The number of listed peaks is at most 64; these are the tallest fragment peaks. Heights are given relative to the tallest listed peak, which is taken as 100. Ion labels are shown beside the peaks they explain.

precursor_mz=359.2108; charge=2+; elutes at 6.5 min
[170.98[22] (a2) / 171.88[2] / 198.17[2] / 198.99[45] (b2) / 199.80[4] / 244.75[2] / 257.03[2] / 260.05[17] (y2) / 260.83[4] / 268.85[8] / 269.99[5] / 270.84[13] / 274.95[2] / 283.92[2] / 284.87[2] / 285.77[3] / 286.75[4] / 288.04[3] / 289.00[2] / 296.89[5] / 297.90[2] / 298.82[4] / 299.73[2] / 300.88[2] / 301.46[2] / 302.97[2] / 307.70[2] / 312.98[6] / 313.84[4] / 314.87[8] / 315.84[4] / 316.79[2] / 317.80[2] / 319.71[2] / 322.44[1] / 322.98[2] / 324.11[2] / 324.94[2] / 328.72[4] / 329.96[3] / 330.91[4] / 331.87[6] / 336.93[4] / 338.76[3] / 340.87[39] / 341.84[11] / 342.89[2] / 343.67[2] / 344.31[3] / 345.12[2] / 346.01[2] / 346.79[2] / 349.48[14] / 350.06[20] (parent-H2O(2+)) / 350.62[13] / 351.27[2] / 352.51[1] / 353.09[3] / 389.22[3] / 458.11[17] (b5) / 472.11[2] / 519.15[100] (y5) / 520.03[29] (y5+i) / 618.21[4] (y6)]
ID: VVGSDLK
How sure: 75%
Neutral mass: 716.407 Da

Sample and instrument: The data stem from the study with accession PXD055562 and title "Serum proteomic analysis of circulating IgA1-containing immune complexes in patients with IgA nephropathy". The specimen is from Homo sapiens. Recorded for this sample: material: blood serum; extract: monomeric IgA1 fraction. For digestion, trypsin was used. The measurements were made on LTQ Orbitrap Velos. Low-resolution MS/MS; allow 0.5 m/z on fragment masses.